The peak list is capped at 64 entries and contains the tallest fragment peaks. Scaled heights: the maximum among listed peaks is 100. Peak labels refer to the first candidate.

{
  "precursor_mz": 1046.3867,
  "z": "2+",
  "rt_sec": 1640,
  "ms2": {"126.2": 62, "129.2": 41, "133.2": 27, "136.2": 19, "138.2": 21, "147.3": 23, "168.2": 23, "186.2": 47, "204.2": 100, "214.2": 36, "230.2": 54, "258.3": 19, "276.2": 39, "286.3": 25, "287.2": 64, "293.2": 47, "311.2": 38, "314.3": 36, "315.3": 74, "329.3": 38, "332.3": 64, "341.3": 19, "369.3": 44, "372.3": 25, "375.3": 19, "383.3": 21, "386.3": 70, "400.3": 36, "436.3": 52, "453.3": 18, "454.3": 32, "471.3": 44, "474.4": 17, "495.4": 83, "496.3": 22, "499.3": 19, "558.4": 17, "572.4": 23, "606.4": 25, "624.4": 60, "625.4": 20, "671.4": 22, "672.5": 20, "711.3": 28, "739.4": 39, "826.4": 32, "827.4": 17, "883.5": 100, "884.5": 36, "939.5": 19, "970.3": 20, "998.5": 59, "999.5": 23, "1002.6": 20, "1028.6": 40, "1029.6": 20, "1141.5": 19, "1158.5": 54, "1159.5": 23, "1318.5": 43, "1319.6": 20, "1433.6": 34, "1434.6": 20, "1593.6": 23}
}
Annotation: 129.2 -> y(1)-H2O | 136.2 -> Y immonium | 147.3 -> y(1) | 186.2 -> a(2) | 204.2 -> y(2) | 214.2 -> b(2) | 311.2 -> b(3)-H2O | 314.3 -> y(3)-H2O | 315.3 -> y(3)-NH3 | 329.3 -> b(3) | 332.3 -> y(3) | 369.3 -> b(4)-NH3 | 386.3 -> b(4) | 471.3 -> a(5) | 495.4 -> y(4) | 496.3 -> y(4) iso1 | 499.3 -> b(5) | 606.4 -> y(5)-H2O | 624.4 -> y(5) | 625.4 -> y(5) iso1 | 739.4 -> y(6) | 826.4 -> y(7) | 827.4 -> y(7) iso1 | 883.5 -> y(8) | 884.5 -> y(8) iso1 | 998.5 -> y(9) | 999.5 -> y(9) iso1 | 1141.5 -> y(10)-NH3 | 1158.5 -> y(10) | 1159.5 -> y(10) iso1 | 1318.5 -> y(11) | 1319.6 -> y(11) iso1 | 1433.6 -> y(12) | 1434.6 -> y(12) iso1 | 1593.6 -> y(13)
Putative IDs:
1. VNDGIC[Carbamidomethyl]DC[Carbamidomethyl]C[Carbamidomethyl]DGSDEYQGK [very high, 99%]
Modifications: carbamidomethylation on C6, carbamidomethylation on C8 and carbamidomethylation on C9; Precursor error: -1.3 ppm; Explained intensity: 63%; Protein: Glucosidase 2 subunit beta (A0A913YBH8); Residues: 99-116; Protein's organism: Exaiptasia diaphana

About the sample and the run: The origin of the sample is Exaiptasia diaphana. The sample: material: host tissue fraction (symbionts removed). Digestion enzyme: trypsin. For these measurements the instrument was Orbitrap Fusion Lumos and fragmentation was done by HCD. Expect fragment mass errors of up to 0.5 m/z.